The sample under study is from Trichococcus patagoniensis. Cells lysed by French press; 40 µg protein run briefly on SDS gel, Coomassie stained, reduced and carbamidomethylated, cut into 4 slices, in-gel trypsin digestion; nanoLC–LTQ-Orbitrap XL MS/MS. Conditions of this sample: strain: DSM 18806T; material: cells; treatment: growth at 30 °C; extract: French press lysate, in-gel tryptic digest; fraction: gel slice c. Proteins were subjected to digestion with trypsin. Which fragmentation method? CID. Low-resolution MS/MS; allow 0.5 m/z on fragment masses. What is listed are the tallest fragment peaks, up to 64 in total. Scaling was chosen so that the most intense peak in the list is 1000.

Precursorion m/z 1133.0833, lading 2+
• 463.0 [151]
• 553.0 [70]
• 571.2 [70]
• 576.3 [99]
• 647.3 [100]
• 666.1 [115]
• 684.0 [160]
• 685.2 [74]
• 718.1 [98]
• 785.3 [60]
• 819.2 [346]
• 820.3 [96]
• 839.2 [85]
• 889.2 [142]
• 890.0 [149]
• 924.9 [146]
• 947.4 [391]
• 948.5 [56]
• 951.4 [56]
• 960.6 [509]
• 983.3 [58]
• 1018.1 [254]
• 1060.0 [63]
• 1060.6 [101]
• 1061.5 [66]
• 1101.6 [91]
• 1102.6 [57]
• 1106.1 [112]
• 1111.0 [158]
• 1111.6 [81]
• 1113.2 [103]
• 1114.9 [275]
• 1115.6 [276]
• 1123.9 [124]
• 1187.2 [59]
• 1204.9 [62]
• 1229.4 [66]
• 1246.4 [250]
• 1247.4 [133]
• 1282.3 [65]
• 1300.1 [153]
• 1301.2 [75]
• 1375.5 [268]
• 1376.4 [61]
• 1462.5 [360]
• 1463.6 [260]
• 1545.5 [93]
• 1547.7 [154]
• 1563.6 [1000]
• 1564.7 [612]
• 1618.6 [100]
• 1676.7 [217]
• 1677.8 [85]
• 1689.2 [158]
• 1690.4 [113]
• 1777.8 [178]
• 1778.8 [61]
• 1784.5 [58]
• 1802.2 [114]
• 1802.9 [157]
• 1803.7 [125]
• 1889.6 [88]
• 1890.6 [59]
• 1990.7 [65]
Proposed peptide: TEDAATITSEDALKTAALSTQK
Certainty: confident
Runners-up: none
Modified residues: none | Monoisotopic mass: 2264.1384 Da | Error: +6.0 ppm | Bond coverage: 18 of 21 | Species: Trichococcus patagoniensis | Residues the ladder does not order: T1-E2, D11-A12, S19-T20
Ion assignments:
• 463.0 [151] (y4)
• 553.0 [70] (?)
• 571.2 [70] (b6-H2O)
• 576.3 [99] (y5)
• 647.3 [100] (y6)
• 666.1 [115] (?)
• 684.0 [160] (b7-H2O)
• 685.2 [74] (?)
• 718.1 [98] (y7)
• 785.3 [60] (b8-H2O)
• 819.2 [346] (y8)
• 820.3 [96] (y8 13C)
• 839.2 [85] (?)
• 889.2 [142] (y17++)
• 890.0 [149] (?)
• 924.9 [146] (y18++)
• 947.4 [391] (y9)
• 948.5 [56] (y9 13C)
• 951.4 [56] (y19-H2O++)
• 960.6 [509] (y19++)
• 983.3 [58] (?)
• 1018.1 [254] (y20++)
• 1060.0 [63] (b21++)
• 1060.6 [101] (y10)
• 1061.5 [66] (y10 13C)
• 1101.6 [91] (?)
• 1102.6 [57] (?)
• 1106.1 [112] (?)
• 1111.0 [158] (?)
• 1111.6 [81] (?)
• 1113.2 [103] (?)
• 1114.9 [275] (?)
• 1115.6 [276] (?)
• 1123.9 [124] (p-H2O++)
• 1187.2 [59] (b12-H2O)
• 1204.9 [62] (?)
• 1229.4 [66] (y12-NH3)
• 1246.4 [250] (y12)
• 1247.4 [133] (y12 13C)
• 1282.3 [65] (?)
• 1300.1 [153] (?)
• 1301.2 [75] (?)
• 1375.5 [268] (y13)
• 1376.4 [61] (y13 13C)
• 1462.5 [360] (y14)
• 1463.6 [260] (y14 13C)
• 1545.5 [93] (?)
• 1547.7 [154] (?)
• 1563.6 [1000] (y15)
• 1564.7 [612] (y15 13C)
• 1618.6 [100] (b16)
• 1676.7 [217] (y16)
• 1677.8 [85] (y16 13C)
• 1689.2 [158] (?)
• 1690.4 [113] (?)
• 1777.8 [178] (y17)
• 1778.8 [61] (y17 13C)
• 1784.5 [58] (b18-H2O)
• 1802.2 [114] (?)
• 1802.9 [157] (?)
• 1803.7 [125] (?)
• 1889.6 [88] (?)
• 1890.6 [59] (?)
• 1990.7 [65] (b20)